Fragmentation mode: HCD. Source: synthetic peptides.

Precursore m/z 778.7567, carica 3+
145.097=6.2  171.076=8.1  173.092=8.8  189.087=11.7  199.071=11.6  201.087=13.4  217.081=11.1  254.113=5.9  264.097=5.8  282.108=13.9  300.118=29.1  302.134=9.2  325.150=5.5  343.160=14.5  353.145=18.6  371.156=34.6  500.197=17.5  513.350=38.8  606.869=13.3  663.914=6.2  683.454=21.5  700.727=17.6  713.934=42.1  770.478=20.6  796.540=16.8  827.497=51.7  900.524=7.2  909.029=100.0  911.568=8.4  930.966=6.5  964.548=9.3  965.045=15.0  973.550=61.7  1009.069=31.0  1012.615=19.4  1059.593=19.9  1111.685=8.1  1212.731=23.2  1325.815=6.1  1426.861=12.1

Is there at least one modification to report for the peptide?
No modifications to list.

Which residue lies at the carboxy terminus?
Lysine (K).

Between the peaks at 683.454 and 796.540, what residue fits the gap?
Between the peaks lies a gap of 113.086, matching leucine or isoleucine (L/I), for which the residue mass is 113.084.

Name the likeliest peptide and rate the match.
ESTAEYNITITVTDLGIPRLK - 99%

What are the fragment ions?
513.350 (y4), 683.454 (y6), 796.540 (y7), 911.568 (y8), 1012.615 (y9), 1111.685 (y10), 1212.731 (y11), 606.869 (y11++), 1325.815 (y12), 1426.861 (y13), 713.934 (y13++), 770.478 (y14++), 827.497 (y15++), 909.029 (y16++), 973.550 (y17++), 1009.069 (y18++), 1059.593 (y19++), 217.081 (b2), 900.524 (y16-NH3++), 964.548 (y17-H2O++), 965.045 (y17-NH3++), 199.071 (b2-H2O), 300.118 (b3-H2O), 371.156 (b4-H2O), 500.197 (b5-H2O), 189.087 (a2), 145.097 (int TA-CO), 173.092 (int TA), 201.087 (int AE), 302.134 (int TAE)

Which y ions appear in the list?
y4, y6, y7, y8, y9, y10, y11, y12, y13, y14, y15, y16, y17, y18 and y19.

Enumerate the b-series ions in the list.
b2.